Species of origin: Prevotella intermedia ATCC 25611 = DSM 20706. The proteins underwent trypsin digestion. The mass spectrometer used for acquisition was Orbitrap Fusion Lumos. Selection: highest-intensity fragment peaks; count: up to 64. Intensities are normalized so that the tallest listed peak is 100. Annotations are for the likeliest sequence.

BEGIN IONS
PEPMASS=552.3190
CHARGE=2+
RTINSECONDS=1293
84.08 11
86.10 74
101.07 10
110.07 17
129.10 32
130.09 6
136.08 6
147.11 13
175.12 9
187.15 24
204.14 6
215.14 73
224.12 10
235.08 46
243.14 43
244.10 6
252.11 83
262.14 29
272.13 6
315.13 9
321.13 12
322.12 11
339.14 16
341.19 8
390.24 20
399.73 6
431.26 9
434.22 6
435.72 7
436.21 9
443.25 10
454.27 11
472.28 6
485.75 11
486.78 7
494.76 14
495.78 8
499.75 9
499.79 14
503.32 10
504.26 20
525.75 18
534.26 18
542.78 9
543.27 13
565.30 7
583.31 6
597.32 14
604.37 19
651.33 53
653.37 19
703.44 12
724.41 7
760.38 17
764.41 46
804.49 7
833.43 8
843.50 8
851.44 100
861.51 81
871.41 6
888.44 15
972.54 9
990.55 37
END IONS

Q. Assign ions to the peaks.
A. 147.11 -> y(1) +K | 262.14 -> y(2) +N(+0.98) | 390.24 -> y(3) +K | 503.32 -> y(4) +I | 604.37 -> y(5) +T | 703.44 -> y(6) +V | 804.49 -> y(7) +T | 861.51 -> y(8) +G | 431.26 -> y(8)(2+) | 990.55 -> y(9) +E | 495.78 -> y(9)(2+) | 243.14 -> b(2) +IE | 129.10 -> y(1)-H2O | 130.09 -> y(1)-NH3 | 843.50 -> y(8)-H2O | 972.54 -> y(9)-H2O | 486.78 -> y(9)-H2O(2+) | 583.31 -> b(6)-H2O | 215.14 -> a(2) | 84.08 -> imm K-NH3 | 86.10 -> imm L/I

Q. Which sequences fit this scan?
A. IEGTVTIKN(+0.98)K
Est. probability: 0.99
Not ruled out: nothing close

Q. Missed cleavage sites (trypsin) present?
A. 1 left uncut: after K8.